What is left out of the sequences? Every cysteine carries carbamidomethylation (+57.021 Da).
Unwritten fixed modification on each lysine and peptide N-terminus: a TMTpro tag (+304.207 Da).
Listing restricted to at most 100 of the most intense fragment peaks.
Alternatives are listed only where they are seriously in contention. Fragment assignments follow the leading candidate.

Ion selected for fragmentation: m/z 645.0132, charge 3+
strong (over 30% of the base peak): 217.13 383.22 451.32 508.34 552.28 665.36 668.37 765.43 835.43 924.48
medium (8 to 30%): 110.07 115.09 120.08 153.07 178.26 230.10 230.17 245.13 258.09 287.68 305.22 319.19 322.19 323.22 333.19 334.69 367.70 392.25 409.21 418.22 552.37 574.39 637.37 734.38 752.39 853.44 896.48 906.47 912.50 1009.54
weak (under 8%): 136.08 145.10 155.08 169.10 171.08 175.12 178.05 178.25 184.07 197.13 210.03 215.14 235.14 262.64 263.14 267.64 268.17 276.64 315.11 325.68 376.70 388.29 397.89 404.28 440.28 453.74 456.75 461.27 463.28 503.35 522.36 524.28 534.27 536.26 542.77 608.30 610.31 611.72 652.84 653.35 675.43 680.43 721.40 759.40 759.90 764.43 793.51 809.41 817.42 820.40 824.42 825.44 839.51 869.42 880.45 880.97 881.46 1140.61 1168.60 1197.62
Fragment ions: 451.32 y1 +K, 508.34 y2 +G, 668.37 y3 +C, 334.69 y3++, 765.43 y4 +P, 383.22 y4++, 912.50 y5 +F, 456.75 y5++, 1009.54 y6 +P, 392.25 b1 +S, 552.28 b2 +C, 665.36 b3 +I, 752.39 b4 +S, 853.44 b5 +T, 924.48 b6 +A, 1168.60 b8 +PF, 534.27 b2-H2O, 734.38 b4-H2O, 835.43 b5-H2O, 906.47 b6-H2O, 524.28 a2, 637.37 a3, 825.44 a5, 896.48 a6, 1140.61 a8, 169.10 internal-AP, 217.13 internal-PF-CO, 230.10 internal-PC-CO, 245.13 internal-PF, 258.09 internal-PC, 315.11 internal-PCG, 120.08 immonium F, 305.22 cleaved tag
Suggested sequence: SCISTAPFPCGK, probability 0.99
Modifications: only the fixed ones
Precursor mass error: +4.3 ppm
Matched intensity: 67%
Bonds covered: 11 of 11
Protein match: Coagulation factor X (F10, O88947)

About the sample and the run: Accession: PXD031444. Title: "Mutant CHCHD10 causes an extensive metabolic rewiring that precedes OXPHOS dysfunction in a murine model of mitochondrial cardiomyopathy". Source species: Mus musculus. The proteins had been digested by trypsin. Fragmentation: HCD; instrument: Orbitrap Fusion Lumos.